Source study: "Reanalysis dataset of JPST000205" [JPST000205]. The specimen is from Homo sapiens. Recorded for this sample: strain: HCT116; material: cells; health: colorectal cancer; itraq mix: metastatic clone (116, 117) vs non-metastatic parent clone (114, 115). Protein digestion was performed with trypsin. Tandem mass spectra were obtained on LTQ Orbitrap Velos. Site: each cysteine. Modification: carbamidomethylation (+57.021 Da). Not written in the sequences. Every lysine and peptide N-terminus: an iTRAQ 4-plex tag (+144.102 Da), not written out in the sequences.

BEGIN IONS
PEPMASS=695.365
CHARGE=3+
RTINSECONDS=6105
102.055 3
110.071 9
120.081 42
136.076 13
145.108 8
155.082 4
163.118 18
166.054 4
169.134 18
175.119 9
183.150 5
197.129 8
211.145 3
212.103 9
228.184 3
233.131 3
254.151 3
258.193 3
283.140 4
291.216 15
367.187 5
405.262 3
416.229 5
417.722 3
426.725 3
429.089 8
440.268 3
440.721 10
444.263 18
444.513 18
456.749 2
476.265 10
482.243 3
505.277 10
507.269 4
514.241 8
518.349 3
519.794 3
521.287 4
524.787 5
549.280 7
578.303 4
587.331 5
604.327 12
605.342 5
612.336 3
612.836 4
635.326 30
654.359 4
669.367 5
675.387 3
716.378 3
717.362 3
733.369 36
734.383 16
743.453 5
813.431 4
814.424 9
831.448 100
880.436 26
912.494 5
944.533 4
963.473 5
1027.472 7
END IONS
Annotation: y(8) (831.448); immonium F (120.081); b(5) (733.369); y(6) (635.326); b(6) (880.436); internal-PV-CO (169.134); b(5) isotope (734.383); b(4) (604.327); b(3) (476.265); y(1) (175.119); y(8)-NH3 (814.424); cleaved tag (145.108); internal-PV (197.129); b(7) (1027.472); internal-LP-CO (183.150); b(5)-CH4SO (669.367); y(8)²⁺ (416.229); b(7)-CH4SO (963.473); internal-FM(ox)IL (521.287); y(5) (578.303); y(9) (944.533); y(4) (507.269); internal-PVG (254.151); immonium E (102.055); b(1) (258.193); y(7)-NH3 (717.362); internal-LP (211.145)
Interpretation: LAM(ox)QEFM(ox)ILPVGAANFR
Confidence: 0.99
Calculated mass: 2083.0716 Da; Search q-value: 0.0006; Protein match: Alpha-enolase (ENO1, P06733); Location: 163-179; Precursor neutral mass: 2083.073 Da; Residues whose order the peaks leave open: A2-M3, P10-V11, A14-F16